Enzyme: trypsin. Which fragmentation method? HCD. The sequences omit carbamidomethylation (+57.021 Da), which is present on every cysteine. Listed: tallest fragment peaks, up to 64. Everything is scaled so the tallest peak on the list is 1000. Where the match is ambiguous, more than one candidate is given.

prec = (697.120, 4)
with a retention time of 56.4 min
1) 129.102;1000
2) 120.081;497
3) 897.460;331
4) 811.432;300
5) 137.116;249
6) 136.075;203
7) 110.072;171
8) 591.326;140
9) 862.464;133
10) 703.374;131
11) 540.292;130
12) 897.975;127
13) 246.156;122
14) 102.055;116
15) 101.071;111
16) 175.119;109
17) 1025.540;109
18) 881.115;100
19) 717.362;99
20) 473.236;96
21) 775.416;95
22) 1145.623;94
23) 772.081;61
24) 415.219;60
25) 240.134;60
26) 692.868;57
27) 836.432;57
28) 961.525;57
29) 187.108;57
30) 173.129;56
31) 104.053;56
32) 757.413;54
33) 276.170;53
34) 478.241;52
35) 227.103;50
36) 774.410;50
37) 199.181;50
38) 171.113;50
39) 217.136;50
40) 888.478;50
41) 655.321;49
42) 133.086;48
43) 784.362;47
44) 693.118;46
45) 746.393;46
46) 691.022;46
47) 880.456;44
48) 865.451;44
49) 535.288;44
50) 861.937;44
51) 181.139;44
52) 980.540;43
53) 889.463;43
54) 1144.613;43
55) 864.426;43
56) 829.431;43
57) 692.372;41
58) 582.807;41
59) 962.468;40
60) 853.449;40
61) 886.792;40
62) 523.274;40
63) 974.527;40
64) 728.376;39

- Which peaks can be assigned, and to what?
  - 175.119: y1
- 246.156: y2
- 540.292: y4
- 655.321: y5
- 784.362: y6
- 1025.540: y8
- 811.432: y13²⁺
- 961.525: y16²⁺
- 473.236: b4
- 717.362: b6
- 864.426: b7
- 582.807: b10²⁺
- 853.449: y14-NH3²⁺
- 888.478: y15-H2O²⁺
- 240.134: b2-NH3
- 120.081: b2-H2O²⁺
- 836.432: a7
- 692.868: p-NH3⁴⁺
- 591.326: internal PFFKA
- 692.372: internal PFFKAT
- 101.071: imm Q
- 102.055: imm E
- 693.118: p-NH3⁴⁺ M+1

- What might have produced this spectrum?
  {"KQSEPFFKATPEEKLKLEDFFAR": "99%"}

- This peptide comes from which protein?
  Glucose-6-phosphate 1-dehydrogenase (G6PD, P11413), residues 82 to 104.

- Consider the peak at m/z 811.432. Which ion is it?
  m/z 811.432 is identified as y13²⁺, representing the last 13 residues (PEEKLKLEDFFAR), charge 2+.

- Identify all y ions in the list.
  y1, y2, y4, y5, y6, y8, y13 and y16.